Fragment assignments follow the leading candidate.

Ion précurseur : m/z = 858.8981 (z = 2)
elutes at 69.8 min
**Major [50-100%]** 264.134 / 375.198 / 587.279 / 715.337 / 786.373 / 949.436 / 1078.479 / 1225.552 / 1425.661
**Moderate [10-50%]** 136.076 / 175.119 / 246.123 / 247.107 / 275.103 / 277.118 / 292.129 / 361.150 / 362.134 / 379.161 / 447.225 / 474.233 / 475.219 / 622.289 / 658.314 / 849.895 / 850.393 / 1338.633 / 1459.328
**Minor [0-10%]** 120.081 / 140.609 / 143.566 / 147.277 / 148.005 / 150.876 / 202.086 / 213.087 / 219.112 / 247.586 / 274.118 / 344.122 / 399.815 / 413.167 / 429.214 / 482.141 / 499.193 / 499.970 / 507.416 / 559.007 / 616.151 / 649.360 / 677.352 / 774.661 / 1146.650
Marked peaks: 175.119: y1 | 375.198: y3 | 587.279: y5 | 658.314: y6 | 715.337: y7 | 786.373: y8 | 949.436: y9 | 475.219: y9^2 | 1078.479: y10 | 1225.552: y11 | 1338.633: y12 | 1425.661: y13 | 292.129: b2 | 379.161: b3 | 274.118: b2-H2O | 275.103: b2-NH3 | 361.150: b3-H2O | 362.134: b3-NH3 | 474.233: b4-H2O | 622.289: b5-NH3 | 264.134: a2 | 849.895: parent-H2O^2 | 213.087: int(PD) | 277.118: int(FE) | 413.167: int(PDAE) | 120.081: immonium F | 136.076: immonium Y | 850.393: parent-H2O^2 isotope
Peptide candidates:
1. QYSLFEYAGAPDAER - firm
Mods: none
Calculated mass: 1715.7791 Da
Mass error: +1.5 ppm
Explained intensity: 84%
Bonds covered: 11 of 14
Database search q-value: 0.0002
Protein: Pyruvate-flavodoxin oxidoreductase (THSYN_04340, A0A2K8U3Z8)
Protein's organism: Candidatus Thiodictyon
Precursor neutral mass: 1715.782 Da
Residues whose order the peaks leave open: Q1-Y2, P11-D12, A13-E14

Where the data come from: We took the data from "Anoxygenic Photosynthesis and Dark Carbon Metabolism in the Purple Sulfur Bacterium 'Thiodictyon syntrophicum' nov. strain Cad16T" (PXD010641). The sample material stems from Candidatus Thiodictyon syntrophicum str. Cad16. The sample: strain: Cad16T; genome: GCA_002813775.1; material: cells from in situ dialysis bag culture; medium: autotrophic Pfennig's medium II; setting: Lake Cadagno chemocline, in situ. Protease used: trypsin. Fragment spectra were generated by HCD and measured on Q Exactive.